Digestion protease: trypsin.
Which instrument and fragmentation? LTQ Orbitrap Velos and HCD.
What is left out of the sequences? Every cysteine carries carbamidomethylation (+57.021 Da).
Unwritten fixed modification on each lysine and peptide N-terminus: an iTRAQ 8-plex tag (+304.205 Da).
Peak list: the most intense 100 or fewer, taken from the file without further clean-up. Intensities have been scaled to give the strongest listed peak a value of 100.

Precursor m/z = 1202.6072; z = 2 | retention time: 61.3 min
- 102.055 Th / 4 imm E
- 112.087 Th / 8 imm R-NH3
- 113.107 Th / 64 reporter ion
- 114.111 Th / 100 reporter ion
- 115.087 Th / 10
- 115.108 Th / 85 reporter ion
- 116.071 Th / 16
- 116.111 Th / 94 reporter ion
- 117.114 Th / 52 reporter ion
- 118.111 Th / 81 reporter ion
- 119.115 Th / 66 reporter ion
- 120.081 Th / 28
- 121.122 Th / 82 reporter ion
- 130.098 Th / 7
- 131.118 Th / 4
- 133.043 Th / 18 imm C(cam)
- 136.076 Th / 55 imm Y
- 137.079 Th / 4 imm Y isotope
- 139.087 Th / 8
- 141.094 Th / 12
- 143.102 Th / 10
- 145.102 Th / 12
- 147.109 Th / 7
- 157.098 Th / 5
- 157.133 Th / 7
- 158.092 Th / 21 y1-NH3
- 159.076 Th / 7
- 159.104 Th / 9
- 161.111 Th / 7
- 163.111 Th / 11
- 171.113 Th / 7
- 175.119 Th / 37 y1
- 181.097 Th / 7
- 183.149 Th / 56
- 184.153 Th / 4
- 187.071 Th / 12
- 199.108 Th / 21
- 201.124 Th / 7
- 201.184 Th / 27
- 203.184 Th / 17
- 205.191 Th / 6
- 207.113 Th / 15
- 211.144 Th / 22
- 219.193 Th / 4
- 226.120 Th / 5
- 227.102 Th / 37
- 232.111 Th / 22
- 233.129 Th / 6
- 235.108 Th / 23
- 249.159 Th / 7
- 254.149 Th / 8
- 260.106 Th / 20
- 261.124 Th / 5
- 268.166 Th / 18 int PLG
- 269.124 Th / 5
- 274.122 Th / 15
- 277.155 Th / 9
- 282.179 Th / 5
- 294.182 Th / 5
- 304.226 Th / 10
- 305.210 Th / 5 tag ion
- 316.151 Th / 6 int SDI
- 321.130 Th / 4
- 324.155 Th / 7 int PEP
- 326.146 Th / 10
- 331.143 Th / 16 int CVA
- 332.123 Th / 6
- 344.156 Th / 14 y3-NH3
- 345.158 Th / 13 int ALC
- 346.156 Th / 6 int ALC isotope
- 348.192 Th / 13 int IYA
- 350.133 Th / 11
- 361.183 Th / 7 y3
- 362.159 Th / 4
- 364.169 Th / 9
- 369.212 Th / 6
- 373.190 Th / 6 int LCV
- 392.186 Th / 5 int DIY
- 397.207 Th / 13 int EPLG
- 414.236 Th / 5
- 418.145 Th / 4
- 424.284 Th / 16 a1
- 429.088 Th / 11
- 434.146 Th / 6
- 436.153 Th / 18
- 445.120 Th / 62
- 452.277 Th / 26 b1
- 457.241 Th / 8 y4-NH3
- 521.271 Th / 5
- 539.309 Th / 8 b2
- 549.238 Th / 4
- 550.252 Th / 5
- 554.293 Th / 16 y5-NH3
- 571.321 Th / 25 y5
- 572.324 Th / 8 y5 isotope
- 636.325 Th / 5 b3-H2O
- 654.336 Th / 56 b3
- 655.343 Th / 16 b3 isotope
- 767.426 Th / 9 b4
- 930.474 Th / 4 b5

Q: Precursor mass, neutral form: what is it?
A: By the relation M = (m/z − 1.00728) × 2, M is 2403.200 Da.

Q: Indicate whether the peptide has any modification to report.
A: No, none.

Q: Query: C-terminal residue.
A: Arginine, R.

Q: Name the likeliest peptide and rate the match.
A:
* FSDIYALCVAYPEPLGER | high, 99%